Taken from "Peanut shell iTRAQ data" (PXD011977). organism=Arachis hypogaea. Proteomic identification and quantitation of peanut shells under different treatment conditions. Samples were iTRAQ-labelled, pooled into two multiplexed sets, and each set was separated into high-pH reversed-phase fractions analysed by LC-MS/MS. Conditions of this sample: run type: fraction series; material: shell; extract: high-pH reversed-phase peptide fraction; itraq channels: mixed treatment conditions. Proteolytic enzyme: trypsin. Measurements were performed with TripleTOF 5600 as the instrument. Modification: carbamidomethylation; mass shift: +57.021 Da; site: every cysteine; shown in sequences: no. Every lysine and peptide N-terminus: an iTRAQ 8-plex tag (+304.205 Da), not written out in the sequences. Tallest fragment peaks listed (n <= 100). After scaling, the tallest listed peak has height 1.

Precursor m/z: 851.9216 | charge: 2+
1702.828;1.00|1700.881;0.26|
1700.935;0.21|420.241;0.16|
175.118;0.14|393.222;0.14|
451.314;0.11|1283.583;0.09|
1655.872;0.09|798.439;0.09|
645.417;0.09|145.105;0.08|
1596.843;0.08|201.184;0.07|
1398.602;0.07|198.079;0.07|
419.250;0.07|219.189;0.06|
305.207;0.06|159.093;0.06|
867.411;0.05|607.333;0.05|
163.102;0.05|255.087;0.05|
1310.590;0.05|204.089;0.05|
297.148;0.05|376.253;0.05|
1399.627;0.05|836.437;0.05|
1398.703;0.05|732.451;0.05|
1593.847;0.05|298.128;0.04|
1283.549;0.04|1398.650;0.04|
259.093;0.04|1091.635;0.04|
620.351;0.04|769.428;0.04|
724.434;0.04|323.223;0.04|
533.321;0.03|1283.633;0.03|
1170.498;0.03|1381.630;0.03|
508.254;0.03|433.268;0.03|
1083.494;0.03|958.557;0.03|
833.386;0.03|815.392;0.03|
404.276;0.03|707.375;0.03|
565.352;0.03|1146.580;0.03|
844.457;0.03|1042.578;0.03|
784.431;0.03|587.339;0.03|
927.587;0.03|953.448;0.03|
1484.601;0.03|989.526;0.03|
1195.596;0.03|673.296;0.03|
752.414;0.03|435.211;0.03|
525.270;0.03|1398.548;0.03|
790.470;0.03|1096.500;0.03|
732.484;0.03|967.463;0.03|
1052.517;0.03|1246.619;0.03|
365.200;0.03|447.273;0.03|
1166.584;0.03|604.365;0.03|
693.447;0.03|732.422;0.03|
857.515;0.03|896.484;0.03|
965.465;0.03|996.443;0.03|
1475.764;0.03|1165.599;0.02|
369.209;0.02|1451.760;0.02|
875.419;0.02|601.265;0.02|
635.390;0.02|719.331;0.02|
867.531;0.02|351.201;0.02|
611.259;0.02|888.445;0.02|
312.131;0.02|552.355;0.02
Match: DLSSEMEVDAFR [firm, 99%]
Precursor mass error: +5.9 ppm
Share of listed intensity explained: 19%
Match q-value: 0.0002
Measured neutral mass: 1701.829 Da
Order not shown by the fragments: none
Peak assignments:
m/z 420.241: b1
m/z 175.118: y1
m/z 393.222: y3
m/z 1283.583: y11
m/z 867.411: y7
m/z 1310.590: b9
m/z 836.437: b5
m/z 620.351: b3
m/z 533.321: b2
m/z 1170.498: y10
m/z 1381.630: b10
m/z 508.254: y4
m/z 1083.494: y9
m/z 707.375: b4
m/z 1195.596: b8
m/z 1096.500: b7
m/z 967.463: b6
m/z 996.443: y8
m/z 719.331: y6-NH3